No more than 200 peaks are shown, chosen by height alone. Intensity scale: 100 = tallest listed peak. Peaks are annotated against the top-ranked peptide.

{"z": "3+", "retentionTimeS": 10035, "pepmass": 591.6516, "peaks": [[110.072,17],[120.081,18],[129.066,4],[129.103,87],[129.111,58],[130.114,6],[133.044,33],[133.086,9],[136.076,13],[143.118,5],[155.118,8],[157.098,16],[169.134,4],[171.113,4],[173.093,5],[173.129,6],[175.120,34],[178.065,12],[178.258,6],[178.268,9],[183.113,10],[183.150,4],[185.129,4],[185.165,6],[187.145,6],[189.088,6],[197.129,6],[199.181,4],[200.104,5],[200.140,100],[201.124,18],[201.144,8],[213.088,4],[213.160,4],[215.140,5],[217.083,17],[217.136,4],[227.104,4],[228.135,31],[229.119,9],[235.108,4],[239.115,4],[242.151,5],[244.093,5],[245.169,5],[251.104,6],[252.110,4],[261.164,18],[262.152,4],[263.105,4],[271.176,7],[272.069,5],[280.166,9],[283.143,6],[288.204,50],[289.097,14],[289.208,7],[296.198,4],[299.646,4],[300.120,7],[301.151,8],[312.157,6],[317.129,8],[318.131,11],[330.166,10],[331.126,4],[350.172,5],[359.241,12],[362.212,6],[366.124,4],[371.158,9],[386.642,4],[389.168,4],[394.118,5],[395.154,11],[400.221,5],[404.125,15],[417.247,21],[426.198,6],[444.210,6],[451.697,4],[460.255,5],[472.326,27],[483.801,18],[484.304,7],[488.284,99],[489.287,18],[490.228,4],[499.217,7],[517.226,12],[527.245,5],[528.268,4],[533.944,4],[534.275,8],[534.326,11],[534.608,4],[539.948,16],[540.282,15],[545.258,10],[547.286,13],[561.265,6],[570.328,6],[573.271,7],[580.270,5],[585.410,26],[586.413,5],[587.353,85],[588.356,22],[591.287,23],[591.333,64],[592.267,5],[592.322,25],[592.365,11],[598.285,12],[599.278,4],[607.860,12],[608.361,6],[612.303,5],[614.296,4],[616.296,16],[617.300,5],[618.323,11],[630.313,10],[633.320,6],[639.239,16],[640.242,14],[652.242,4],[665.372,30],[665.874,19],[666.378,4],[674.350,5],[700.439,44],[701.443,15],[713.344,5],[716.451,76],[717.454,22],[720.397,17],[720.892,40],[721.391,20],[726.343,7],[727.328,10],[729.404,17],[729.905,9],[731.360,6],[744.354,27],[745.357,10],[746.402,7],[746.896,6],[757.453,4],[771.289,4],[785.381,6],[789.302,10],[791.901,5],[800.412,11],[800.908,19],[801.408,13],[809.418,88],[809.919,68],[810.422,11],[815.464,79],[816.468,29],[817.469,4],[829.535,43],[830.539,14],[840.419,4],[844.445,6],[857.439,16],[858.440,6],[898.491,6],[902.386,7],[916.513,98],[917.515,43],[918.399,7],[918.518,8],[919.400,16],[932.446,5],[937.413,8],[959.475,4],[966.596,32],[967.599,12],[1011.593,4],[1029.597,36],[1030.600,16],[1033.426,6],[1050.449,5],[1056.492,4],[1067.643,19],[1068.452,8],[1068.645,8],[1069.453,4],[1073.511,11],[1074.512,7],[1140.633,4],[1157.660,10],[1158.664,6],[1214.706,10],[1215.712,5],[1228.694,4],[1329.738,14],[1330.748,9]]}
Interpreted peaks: [(143.118, "int(VA-CO)"), (171.113, "int(VA)"), (173.093, "int(TA)"), (173.129, "int(IS-CO)"), (175.120, "y1+"), (183.113, "int(IS-H2O)"), (185.165, "int(LV-CO)"), (187.145, "int(IT-CO)"), (189.088, "int(SE-CO)"), (197.129, "int(IT-H2O)"), (200.104, "int(AQ)"), (200.140, "a2+"), (201.124, "int(IS)"), (201.144, "a2+ 13C"), (213.160, "int(LV)"), (215.140, "int(IT)"), (217.083, "int(SE)"), (228.135, "b2+"), (229.119, "int(DL)"), (242.151, "int(QI)"), (271.176, "y2-NH3+"), (283.143, "int(TAQ-H2O)"), (288.204, "y2+"), (289.208, "y2+ 13C"), (300.120, "int(SET-H2O)"), (301.151, "int(TAQ)"), (312.157, "int(ISE-H2O)"), (318.131, "int(SET)"), (330.166, "int(ISE)"), (389.168, "int(SETA)"), (400.221, "y3-NH3+"), (417.247, "y3+"), (426.198, "b4-H2O+"), (444.210, "b4+"), (488.284, "y4+"), (489.287, "y4+ 13C"), (527.245, "b5-H2O+"), (545.258, "b5+"), (570.328, "y5-NH3+"), (587.353, "y5+"), (588.356, "y5+ 13C"), (598.285, "b6-H2O+"), (616.296, "b6+"), (617.300, "b6+ 13C"), (665.372, "y12++"), (665.874, "y12++ 13C"), (666.378, "y12++ 13C2"), (700.439, "y6+"), (701.443, "y6+ 13C"), (720.892, "y13-H2O++"), (721.391, "y13-H2O++ 13C"), (726.343, "b7-H2O+"), (727.328, "b7-NH3+"), (744.354, "b7+"), (745.357, "b7+ 13C"), (815.464, "y7+"), (816.468, "y7+ 13C"), (817.469, "y7+ 13C2"), (840.419, "b8-NH3+"), (857.439, "b8+"), (858.440, "b8+ 13C"), (916.513, "y8+"), (917.515, "y8+ 13C"), (918.518, "y8+ 13C2"), (1011.593, "y9-H2O+"), (1029.597, "y9+"), (1030.600, "y9+ 13C"), (1056.492, "b10-NH3+"), (1073.511, "b10+"), (1074.512, "b10+ 13C"), (1140.633, "y10-NH3+"), (1157.660, "y10+"), (1158.664, "y10+ 13C"), (1228.694, "y11+"), (1329.738, "y12+"), (1330.748, "y12+ 13C")]
Possible peptides:
  NISETAQITDLVAELR, 99%
Modifications: none | Calculated mass: 1771.9316 Da | Bond coverage: 13 of 15 | Taxon: Rhizobium etli | Precursor neutral mass: 1771.933 Da

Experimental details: Species of origin: Rhizobium etli CFN 42. The sample: strain: CFN42; material: free-living cells; setting: free-living culture; time: 6 h growth; medium: minimal medium with ammonium chloride and succinate. The digest was prepared with trypsin. These are HCD spectra acquired on LTQ.